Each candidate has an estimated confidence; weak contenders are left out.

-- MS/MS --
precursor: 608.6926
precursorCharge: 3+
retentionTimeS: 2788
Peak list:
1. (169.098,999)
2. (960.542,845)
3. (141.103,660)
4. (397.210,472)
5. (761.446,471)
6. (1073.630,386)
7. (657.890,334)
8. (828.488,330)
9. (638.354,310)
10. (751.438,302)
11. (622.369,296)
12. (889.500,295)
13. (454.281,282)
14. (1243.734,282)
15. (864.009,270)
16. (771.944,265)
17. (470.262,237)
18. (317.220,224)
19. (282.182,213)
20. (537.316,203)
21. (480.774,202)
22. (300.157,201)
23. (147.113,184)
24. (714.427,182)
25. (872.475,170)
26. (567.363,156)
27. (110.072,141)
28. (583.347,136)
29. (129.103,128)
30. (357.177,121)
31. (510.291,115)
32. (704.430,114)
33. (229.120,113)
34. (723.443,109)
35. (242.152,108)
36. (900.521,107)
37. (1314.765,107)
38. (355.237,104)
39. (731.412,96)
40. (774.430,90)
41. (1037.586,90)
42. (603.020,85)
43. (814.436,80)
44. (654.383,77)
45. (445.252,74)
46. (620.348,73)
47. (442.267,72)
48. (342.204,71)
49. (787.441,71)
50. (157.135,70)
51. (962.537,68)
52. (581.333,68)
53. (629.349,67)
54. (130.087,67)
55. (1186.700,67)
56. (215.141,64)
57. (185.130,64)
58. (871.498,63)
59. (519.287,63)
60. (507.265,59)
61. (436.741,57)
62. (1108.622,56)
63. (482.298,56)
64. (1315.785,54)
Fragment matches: y1 at 147.113; y3 at 317.220; y4 at 454.281; y5 at 567.363; y6 at 704.430; y7 at 761.446; y8 at 889.500; y8^2 at 445.252; y9 at 960.542; y9^2 at 480.774; y10 at 1073.630; y10^2 at 537.316; y11 at 1186.700; y12 at 1243.734; y12^2 at 622.369; y13 at 1314.765; y13^2 at 657.890; y14^2 at 714.427; y15^2 at 771.944; y16^2 at 828.488; y17^2 at 864.009; b2 at 169.098; b3 at 282.182; b4 at 397.210; b5 at 510.291; b6 at 581.333; b7 at 638.354; b8 at 751.438; b13^2 at 629.349; y1-18 at 129.103; y1-17 at 130.087; y8-17 at 872.475; y8-17^2 at 436.741; b7-18 at 620.348; b16-17^2 at 774.430; a2 at 141.103; a5 at 482.298; a8 at 723.443; p-17^3 at 603.020; internal AL-28 at 157.135; internal AL at 185.130; internal LD at 229.120; internal LAG at 242.152; internal ALD at 300.157; internal LDL at 342.204; internal LAGL at 355.237; internal DLAG at 357.177; Imm-H at 110.072
Leading candidate: PALDLAGLIAQGHIHGLK
Probability: 99%
Mods: none
Chemical formula: C83H138N24O22
Theoretical neutral mass: 1823.0418 Da
Precursor error: +7.8 ppm
Share of listed intensity explained: 88%
Bond coverage: 16 of 17
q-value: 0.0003
Termini: one end was not made by the enzyme

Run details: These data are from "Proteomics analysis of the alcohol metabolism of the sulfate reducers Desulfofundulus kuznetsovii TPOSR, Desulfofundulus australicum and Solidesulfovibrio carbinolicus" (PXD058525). Conditions of this sample: material: cells; genotype: wild type; treatment: electron donor: methanol; dose: 20 mM; medium: sulfate basal medium with cobalt and vitamin B12; time: mid-exponential phase. Proteolysis was carried out with trypsin. Fragmentation was carried out by HCD, with Orbitrap Exploris 480 as the instrument.